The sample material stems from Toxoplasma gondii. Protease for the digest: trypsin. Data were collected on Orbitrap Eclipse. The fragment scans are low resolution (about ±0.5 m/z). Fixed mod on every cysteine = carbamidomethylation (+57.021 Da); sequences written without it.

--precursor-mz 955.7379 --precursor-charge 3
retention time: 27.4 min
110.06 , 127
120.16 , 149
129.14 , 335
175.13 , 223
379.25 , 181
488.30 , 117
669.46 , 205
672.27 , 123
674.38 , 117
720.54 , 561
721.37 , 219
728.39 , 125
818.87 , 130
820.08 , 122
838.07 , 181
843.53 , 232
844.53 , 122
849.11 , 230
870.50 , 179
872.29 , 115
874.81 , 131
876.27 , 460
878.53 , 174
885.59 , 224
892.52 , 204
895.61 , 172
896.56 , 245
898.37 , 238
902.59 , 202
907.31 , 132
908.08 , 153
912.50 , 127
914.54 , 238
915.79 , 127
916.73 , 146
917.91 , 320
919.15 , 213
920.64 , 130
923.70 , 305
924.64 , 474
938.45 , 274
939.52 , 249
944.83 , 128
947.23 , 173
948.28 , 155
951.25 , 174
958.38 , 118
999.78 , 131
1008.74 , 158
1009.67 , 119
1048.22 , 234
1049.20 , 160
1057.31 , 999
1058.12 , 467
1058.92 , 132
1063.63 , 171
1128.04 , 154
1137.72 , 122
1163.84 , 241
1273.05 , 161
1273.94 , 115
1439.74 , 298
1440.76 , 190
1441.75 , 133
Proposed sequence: FSSPSSCPPASPHSPPGETDDETEGHR - 90%
Molecular formula: C118H173N35O47S
Calculated mass: 2864.1944 Da
Protein: Uncharacterized protein (TGME49_209020, S8GKK4)
Protein positions: 464-490
Organism: Toxoplasma gondii
Observed mass: 2864.192 Da
Stretches of unproven order: F1-S3, P4-C7, P9-A10, S11-S14, P15-T19, E22-H26
Peak annotations:
immonium H	110.06
immonium F	120.16
y1	175.13
b5-H2O	488.30
y13²⁺	720.54
y6	728.39
y7	843.53
y7 isotope	844.53
y24³⁺	849.11
y17²⁺	924.64
y8	958.38
y19²⁺	1008.74
y20-H2O²⁺	1048.22
y20²⁺	1057.31
y13	1439.74
y13 isotope	1440.76